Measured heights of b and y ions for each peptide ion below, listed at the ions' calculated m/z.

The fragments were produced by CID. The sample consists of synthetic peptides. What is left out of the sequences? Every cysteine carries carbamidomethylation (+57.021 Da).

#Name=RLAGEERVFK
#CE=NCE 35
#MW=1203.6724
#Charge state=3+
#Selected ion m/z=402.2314
147.113; 8 "y1" / 171.118; 1 "b3^2+"
197.128; 1 "y3^2+" / 264.150; 1 "b5^2+"
270.192; 3 "b2" / 275.179; 10 "y4^2+"
294.181; 4 "y2" / 328.672; 1 "b6^2+"
339.700; 100 "y5^2+" / 341.230; 4 "b3"
393.250; 8 "y3" / 398.251; 2 "b4"
404.222; 1 "y6^2+" / 406.722; 14 "b7^2+"
432.732; 1 "y7^2+" / 456.257; 22 "b8^2+"
468.251; 3 "y8^2+" / 524.793; 3 "y9^2+"
527.294; 52 "b5" / 529.791; 71 "b9^2+"
549.351; 1 "y4" / 656.336; 5 "b6"
678.393; 1 "y5" / 807.436; 1 "y6"
812.437; 1 "b7" / 864.457; 1 "y7"
911.506; 1 "b8" / 935.495; 1 "y8"
1048.579; 1 "y9" / 1058.574; 1 "b9"
END

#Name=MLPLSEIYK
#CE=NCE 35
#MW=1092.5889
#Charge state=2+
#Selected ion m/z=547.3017
245.132; 19 "b2" / 310.176; 1 "y2"
320.171; 1 "y5^2+" / 342.185; 2 "b3"
423.260; 1 "y3" / 425.239; 100 "y7^2+"
455.269; 1 "b4" / 481.781; 1 "y8^2+"
542.301; 1 "b5" / 552.303; 1 "y4"
639.335; 2 "y5" / 671.343; 1 "b6"
752.419; 3 "y6" / 784.427; 1 "b7"
849.472; 87 "y7" / 947.491; 1 "b8"
962.556; 1 "y8"
END

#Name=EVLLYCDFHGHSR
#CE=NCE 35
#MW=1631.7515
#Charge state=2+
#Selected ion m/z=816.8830
262.151; 6 "y2" / 342.202; 32 "b3"
399.210; 14 "y3" / 428.196; 8 "y7^2+"
455.286; 9 "b4" / 456.231; 75 "y4"
508.212; 7 "y8^2+" / 589.271; 28 "b9^2+"
589.743; 28 "y9^2+" / 593.290; 37 "y5"
618.350; 15 "b5" / 646.285; 48 "y10^2+"
686.311; 18 "b11^2+" / 702.828; 85 "y11^2+"
740.359; 70 "y6" / 752.362; 96 "y12^2+"
855.386; 33 "y7" / 893.407; 18 "b7"
1015.416; 89 "y8" / 1040.476; 8 "b8"
1177.535; 41 "b9" / 1178.480; 100 "y9"
1234.556; 14 "b10" / 1291.564; 29 "y10"
1371.615; 10 "b11" / 1404.648; 7 "y11"
1458.647; 3 "b12" / 1503.716; 6 "y12"
END

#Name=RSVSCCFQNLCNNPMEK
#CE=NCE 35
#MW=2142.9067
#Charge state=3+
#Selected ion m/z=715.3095
244.140; 2 "b2" / 276.155; 6 "y2"
343.209; 6 "b3" / 366.671; 1 "y6^2+"
375.655; 4 "b6^2+" / 407.196; 4 "y3"
430.241; 6 "b4" / 446.686; 14 "y7^2+"
449.189; 5 "b7^2+" / 503.228; 10 "y8^2+"
504.249; 45 "y4" / 513.218; 13 "b8^2+"
560.250; 14 "y9^2+" / 570.240; 28 "b9^2+"
590.271; 6 "b5" / 618.292; 42 "y5"
624.279; 12 "y10^2+" / 626.782; 100 "b10^2+"
697.813; 79 "y11^2+" / 706.797; 63 "b11^2+"
732.334; 28 "y6" / 750.302; 9 "b6"
763.818; 10 "b12^2+" / 777.829; 4 "y12^2+"
820.840; 59 "b13^2+" / 857.844; 3 "y13^2+"
869.366; 6 "b14^2+" / 892.365; 70 "y7"
897.371; 11 "b7" / 901.360; 5 "y14^2+"
934.887; 15 "b15^2+" / 1005.449; 18 "y8"
1025.429; 11 "b8" / 1119.492; 15 "y9"
1139.472; 6 "b9" / 1247.551; 3 "y10"
1252.556; 9 "b10" / 1394.619; 1 "y11"
1640.673; 1 "b13"
END

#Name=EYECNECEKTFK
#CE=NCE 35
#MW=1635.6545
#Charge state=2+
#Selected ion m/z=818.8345
293.113; 6 "b2" / 294.181; 26 "y2"
395.229; 49 "y3" / 406.702; 1 "y6^2+"
422.156; 5 "b3" / 471.223; 2 "y7^2+"
523.324; 47 "y4" / 528.245; 5 "y8^2+"
582.186; 3 "b4" / 608.260; 77 "y9^2+"
621.724; 1 "b9^2+" / 652.366; 19 "y5"
672.782; 100 "y10^2+" / 696.229; 5 "b5"
754.313; 92 "y11^2+" / 812.397; 41 "y6"
825.272; 3 "b6" / 941.440; 46 "y7"
985.303; 5 "b7" / 1055.483; 60 "y8"
1114.345; 21 "b8" / 1215.513; 60 "y9"
1242.440; 11 "b9" / 1343.488; 21 "b10"
1344.556; 24 "y10" / 1490.556; 34 "b11"
1507.619; 1 "y11"
END

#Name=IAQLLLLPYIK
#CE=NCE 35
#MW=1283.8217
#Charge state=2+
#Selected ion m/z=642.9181
185.128; 1 "b2" / 260.197; 1 "y2"
313.187; 7 "b3" / 317.202; 1 "y5^2+"
423.260; 2 "y3" / 426.271; 9 "b4"
430.286; 1 "y7^2+" / 520.313; 100 "y4"
539.355; 30 "b5" / 550.858; 11 "y9^2+"
633.397; 56 "y5" / 652.439; 24 "b6"
746.481; 44 "y6" / 765.523; 77 "b7"
859.565; 18 "y7" / 862.576; 1 "b8"
972.649; 9 "y8" / 1025.639; 2 "b9"
1100.708; 1 "y9" / 1138.723; 12 "b10"
1171.745; 1 "y10"
END

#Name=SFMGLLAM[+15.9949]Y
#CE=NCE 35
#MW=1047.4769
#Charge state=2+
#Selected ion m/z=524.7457
182.081; 23 "y1" / 235.108; 6 "b2"
329.117; 16 "y2" / 366.148; 7 "b3"
400.154; 72 "y3" / 423.170; 9 "b4"
513.238; 100 "y4" / 536.254; 55 "b5"
626.322; 3 "y5" / 649.338; 62 "b6"
683.343; 12 "y6" / 720.375; 9 "b7"
814.384; 4 "y7" / 867.410; 39 "b8"
961.452; 1 "y8"
END

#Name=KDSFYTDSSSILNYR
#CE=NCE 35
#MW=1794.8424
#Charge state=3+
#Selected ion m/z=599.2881
169.595; 1 "y2^2+" / 175.119; 1 "y1"
244.129; 1 "b2" / 283.158; 3 "y4^2+"
321.150; 1 "b5^2+" / 331.161; 1 "b3"
338.182; 12 "y2" / 339.700; 6 "y5^2+"
371.674; 1 "b6^2+" / 383.216; 6 "y6^2+"
426.732; 4 "y7^2+" / 429.187; 2 "b7^2+"
452.225; 46 "y3" / 470.248; 3 "y8^2+"
472.703; 5 "b8^2+" / 478.230; 3 "b4"
516.219; 5 "b9^2+" / 527.762; 2 "y9^2+"
559.735; 7 "b10^2+" / 565.309; 100 "y4"
578.286; 5 "y10^2+" / 616.278; 25 "b11^2+"
641.293; 7 "b5" / 659.817; 2 "y11^2+"
672.820; 44 "b12^2+" / 678.393; 15 "y5"
729.841; 10 "b13^2+" / 733.352; 1 "y12^2+"
742.341; 3 "b6" / 765.425; 12 "y6"
776.868; 4 "y13^2+" / 811.373; 5 "b14^2+"
834.381; 1 "y14^2+" / 852.457; 2 "y7"
857.368; 3 "b7" / 939.489; 1 "y8"
944.400; 4 "b8" / 1031.432; 5 "b9"
1054.516; 1 "y9" / 1118.464; 7 "b10"
1155.564; 1 "y10" / 1231.548; 3 "b11"
1318.627; 1 "y11" / 1344.632; 1 "b12"
END

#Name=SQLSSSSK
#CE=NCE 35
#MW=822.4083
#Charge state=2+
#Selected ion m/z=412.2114
147.113; 1 "y1" / 216.098; 51 "b2"
234.145; 1 "y2" / 248.124; 1 "y5^2+"
321.177; 1 "y3" / 329.182; 16 "b3"
368.695; 3 "y7^2+" / 408.209; 1 "y4"
416.214; 1 "b4" / 495.241; 34 "y5"
503.246; 1 "b5" / 590.278; 2 "b6"
608.325; 100 "y6" / 677.310; 1 "b7"
736.384; 1 "y7"
END